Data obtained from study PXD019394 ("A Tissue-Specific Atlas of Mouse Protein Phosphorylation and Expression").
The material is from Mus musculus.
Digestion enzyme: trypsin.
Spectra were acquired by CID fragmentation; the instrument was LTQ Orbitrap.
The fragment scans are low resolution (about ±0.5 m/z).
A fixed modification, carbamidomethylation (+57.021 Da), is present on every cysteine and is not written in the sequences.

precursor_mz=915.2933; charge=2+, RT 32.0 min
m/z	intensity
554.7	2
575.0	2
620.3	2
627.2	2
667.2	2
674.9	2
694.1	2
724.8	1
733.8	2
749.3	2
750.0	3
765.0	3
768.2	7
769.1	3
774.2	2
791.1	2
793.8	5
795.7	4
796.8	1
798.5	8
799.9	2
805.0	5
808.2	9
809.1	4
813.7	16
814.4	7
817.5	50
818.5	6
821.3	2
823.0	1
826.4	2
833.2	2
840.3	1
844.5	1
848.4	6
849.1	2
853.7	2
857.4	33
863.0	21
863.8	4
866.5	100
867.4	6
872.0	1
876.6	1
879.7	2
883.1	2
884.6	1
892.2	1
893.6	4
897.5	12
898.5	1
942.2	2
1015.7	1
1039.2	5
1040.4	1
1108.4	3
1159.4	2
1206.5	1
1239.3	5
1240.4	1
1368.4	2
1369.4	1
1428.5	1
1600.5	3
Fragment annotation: 791.1 -> y6, 1039.2 -> b8, 863.0 -> b13++, 840.3 -> y7-H3PO4, 1108.4 -> b9-H3PO4, 1239.3 -> b10-H3PO4, 1368.4 -> b11-H3PO4, 813.7 -> b13-H3PO4++, 866.5 -> p-H3PO4++, 1040.4 -> b8 iso1, 1240.4 -> b10-H3PO4 iso1, 1369.4 -> b11-H3PO4 iso1
Top hit: ASSRRS(ph)S(ph)FS(ph)MEEES
Confidence: long shot
Also possible: AS(ph)SRRSS(ph)FS(ph)MEEES - long shot; ASS(ph)RRSS(ph)FS(ph)MEEES - long shot; AS(ph)SRRS(ph)SFS(ph)MEEES - long shot
Localization is not certain.